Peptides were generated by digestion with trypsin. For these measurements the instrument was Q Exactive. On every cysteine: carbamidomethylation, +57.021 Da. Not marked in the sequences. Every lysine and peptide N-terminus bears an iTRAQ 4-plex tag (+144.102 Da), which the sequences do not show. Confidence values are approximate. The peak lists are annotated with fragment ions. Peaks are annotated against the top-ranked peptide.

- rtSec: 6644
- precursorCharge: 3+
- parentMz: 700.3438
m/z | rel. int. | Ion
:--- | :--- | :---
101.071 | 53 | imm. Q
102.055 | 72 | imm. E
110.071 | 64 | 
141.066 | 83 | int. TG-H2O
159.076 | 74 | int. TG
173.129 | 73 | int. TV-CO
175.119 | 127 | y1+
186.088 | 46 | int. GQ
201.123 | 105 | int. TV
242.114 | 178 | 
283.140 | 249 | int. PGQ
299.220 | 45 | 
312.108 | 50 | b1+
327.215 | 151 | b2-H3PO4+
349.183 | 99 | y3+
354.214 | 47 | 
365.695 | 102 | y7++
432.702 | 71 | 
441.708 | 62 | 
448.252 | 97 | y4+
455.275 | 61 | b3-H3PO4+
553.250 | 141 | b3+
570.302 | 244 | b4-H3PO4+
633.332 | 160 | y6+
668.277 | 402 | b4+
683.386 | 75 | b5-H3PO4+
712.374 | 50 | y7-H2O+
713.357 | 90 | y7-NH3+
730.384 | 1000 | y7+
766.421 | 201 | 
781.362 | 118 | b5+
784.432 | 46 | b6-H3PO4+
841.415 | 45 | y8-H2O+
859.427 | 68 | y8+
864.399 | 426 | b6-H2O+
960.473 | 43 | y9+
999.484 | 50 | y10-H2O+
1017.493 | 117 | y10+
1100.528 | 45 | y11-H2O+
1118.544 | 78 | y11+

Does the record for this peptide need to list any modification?
Yes, namely phosphorylation on S1.

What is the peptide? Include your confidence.
S[Phospho]IQDLTVTGTEPGQVSSR
P(correct): 0.99

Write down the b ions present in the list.
b1, b3, b4 and b5.